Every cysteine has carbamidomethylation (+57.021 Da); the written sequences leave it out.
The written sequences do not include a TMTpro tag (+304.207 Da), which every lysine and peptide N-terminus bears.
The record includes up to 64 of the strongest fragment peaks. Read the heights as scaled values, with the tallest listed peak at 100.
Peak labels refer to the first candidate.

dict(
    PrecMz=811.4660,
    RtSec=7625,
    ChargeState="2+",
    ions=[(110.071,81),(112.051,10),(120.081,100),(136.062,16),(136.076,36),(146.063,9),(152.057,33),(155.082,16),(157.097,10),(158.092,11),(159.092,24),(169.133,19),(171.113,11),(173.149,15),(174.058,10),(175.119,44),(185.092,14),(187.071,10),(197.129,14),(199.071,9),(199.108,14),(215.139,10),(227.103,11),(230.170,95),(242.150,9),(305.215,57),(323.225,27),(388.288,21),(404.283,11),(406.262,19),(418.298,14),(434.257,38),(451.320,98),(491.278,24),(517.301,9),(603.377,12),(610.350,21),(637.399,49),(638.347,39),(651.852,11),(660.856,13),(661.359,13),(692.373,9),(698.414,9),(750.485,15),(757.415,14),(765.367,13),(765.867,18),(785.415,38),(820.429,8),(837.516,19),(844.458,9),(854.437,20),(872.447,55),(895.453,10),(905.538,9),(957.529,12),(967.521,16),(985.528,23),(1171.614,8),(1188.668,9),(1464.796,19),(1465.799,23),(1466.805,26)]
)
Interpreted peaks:
mz,ion
451.320,y1
637.399,y2
750.485,y3
837.516,y4
1188.668,y7
434.257,b1
491.278,b2
638.347,b3
785.415,b4
872.447,b5
985.528,b6
1171.614,b7
854.437,b5-H2O
967.521,b6-H2O
406.262,a1
610.350,a3
757.415,a4
844.458,a5
120.081,immonium F
159.092,immonium W
305.215,tag ion
Top hit: EGFFSLWK, probability 0.99
Modified residues: only the fixed ones
Chemical formula: C67[13C]14H118N12[15N]4O18
Calculated monoisotopic mass: 1620.9161 Da
Mass error: +0.8 ppm
Neutral mass: 1620.917 Da
Specificity: one end was not made by the enzyme

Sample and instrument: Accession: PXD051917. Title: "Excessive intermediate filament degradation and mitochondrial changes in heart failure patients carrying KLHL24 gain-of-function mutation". Sample source (organism): Homo sapiens. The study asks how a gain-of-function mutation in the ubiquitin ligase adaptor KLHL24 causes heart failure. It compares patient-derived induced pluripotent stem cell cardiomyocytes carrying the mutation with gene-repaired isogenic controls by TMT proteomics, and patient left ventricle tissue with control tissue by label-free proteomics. Cleavage enzyme: trypsin. The spectra come from Orbitrap Exploris 480, and fragmentation was by HCD.